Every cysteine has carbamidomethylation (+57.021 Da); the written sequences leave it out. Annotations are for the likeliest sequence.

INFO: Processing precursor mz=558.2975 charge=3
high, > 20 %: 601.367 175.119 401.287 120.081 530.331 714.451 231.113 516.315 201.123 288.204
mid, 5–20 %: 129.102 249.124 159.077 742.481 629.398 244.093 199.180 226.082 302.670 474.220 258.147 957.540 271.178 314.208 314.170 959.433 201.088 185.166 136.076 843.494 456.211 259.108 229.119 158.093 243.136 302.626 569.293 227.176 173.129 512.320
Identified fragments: y1-NH3 (158.09), b2 (159.08), int VT-CO (173.13), y1 (175.12), int LI-CO (199.18), int AE (201.09), int VT (201.12), int EN-H2O (226.08), int LI (227.18), int DL (229.12), int LE (243.14), int EN (244.09), b3 (258.15), y2-NH3 (271.18), y2 (288.20), int ELA (314.17), y3 (401.29), b5-H2O (456.21), b5 (474.22), y4-H2O (512.32), y4 (530.33), b6-H2O (569.29), y5 (601.37), y6 (714.45), y7 (843.49), y8 (957.54), b9 (959.43)
Possible peptides:
1) TGVTDLENELAELIR (confidence 0.99)
Modifications: none
Error: +1.6 ppm
Intensity explained: 71%
Source protein: COP9 signalosome complex subunit 1 (EmuJ_000933300, A0A068YA22)
Location: 411-425
Organism: Echinococcus multilocularis
Precursor neutral mass: 1671.871 Da
Stretches of unproven order: T1-G2, T4-D5, L6-E7

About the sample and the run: Biological source: Echinococcus multilocularis. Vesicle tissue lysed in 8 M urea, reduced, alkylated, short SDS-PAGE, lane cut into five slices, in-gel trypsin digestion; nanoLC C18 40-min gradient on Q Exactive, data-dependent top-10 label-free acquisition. Digestion of the proteins employed trypsin. Frag. method: HCD.